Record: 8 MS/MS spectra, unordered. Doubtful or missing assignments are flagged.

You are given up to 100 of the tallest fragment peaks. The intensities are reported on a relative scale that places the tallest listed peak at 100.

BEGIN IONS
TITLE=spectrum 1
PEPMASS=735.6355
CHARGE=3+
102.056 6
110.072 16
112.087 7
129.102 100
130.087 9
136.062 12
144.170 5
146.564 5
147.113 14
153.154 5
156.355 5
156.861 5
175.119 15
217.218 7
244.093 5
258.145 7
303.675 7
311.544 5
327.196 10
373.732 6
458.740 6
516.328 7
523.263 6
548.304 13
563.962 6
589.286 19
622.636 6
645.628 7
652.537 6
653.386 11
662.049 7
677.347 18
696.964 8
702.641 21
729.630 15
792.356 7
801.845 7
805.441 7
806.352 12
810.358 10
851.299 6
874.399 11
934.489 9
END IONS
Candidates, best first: unidentified

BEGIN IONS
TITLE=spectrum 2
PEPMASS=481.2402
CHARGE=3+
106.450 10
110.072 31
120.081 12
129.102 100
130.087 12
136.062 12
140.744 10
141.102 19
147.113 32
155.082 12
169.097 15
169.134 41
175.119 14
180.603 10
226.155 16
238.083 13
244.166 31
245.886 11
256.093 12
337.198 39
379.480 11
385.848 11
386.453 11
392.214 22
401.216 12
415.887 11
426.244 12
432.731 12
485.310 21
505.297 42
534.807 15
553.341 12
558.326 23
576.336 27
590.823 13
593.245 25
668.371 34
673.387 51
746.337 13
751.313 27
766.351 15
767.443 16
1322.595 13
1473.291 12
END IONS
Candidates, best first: no reliable match

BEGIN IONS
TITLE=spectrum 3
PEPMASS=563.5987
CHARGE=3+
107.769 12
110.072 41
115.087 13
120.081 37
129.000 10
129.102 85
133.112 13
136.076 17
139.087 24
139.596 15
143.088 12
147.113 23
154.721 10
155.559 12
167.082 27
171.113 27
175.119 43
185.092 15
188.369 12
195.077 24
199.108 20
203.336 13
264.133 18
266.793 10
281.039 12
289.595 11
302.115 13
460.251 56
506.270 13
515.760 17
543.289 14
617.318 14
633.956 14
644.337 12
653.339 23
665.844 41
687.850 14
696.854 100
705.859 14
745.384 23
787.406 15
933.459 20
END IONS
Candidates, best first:
1. TPSSFRQPFT[+79.9663]PTSR (99%)
Modifications: phosphorylation on T10; Formula: C71H110N21O25P; Source protein: Nuclear pore complex protein Nup107 (NUP107, P57740)
Fragment matches: 175.119 is y1, 460.251 is y4, 199.108 is b2, 543.289 is y5-H3PO4, 787.406 is y7-H3PO4, 653.339 is y11-H3PO4²⁺, 696.854 is y12-H3PO4²⁺, 745.384 is y13-H3PO4²⁺, 515.760 is b9-H2O²⁺, 171.113 is a2, 120.081 is Imm-F

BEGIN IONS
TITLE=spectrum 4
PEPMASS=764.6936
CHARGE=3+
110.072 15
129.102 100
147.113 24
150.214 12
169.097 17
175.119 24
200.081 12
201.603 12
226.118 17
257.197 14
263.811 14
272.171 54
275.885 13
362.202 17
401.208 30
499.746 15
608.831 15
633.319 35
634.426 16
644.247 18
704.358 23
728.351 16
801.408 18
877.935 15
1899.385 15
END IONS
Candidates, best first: unknown

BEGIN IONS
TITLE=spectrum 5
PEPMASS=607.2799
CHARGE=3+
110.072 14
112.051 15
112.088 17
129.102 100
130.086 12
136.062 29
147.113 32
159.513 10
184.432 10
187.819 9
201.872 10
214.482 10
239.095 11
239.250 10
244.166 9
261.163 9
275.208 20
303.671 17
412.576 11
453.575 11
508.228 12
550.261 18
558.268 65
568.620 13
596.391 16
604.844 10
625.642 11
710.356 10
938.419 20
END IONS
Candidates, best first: no reliable match

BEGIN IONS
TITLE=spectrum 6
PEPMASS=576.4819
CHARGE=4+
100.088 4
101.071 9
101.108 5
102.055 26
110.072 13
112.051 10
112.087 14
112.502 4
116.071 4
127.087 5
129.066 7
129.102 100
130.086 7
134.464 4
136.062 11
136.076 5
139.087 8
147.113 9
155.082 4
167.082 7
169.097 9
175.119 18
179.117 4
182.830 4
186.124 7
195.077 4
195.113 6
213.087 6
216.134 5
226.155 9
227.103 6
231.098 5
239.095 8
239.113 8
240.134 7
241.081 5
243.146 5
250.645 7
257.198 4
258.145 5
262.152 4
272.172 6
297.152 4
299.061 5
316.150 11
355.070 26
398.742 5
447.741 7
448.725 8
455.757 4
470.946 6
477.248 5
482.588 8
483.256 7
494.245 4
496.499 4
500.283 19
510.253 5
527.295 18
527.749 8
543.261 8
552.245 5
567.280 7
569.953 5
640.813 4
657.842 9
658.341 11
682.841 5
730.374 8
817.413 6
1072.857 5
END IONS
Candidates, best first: unassigned

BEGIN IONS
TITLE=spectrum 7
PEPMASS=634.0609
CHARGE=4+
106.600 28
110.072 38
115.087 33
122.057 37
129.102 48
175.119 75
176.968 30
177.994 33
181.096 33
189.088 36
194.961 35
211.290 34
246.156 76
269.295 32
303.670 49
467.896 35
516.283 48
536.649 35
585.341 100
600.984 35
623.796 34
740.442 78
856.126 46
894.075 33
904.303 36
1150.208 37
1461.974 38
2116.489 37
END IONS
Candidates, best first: no peptide assigned

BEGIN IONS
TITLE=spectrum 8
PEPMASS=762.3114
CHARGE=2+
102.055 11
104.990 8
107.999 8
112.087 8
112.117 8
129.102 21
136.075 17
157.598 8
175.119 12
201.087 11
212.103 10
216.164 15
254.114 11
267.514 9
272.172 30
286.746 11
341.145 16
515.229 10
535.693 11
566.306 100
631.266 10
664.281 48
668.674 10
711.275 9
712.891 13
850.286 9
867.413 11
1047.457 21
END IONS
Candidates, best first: not identified

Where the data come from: Species: Homo sapiens. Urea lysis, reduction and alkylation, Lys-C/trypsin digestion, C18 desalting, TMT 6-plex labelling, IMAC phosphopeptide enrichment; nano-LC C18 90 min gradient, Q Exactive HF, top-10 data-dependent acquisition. Data were collected on Q Exactive HF.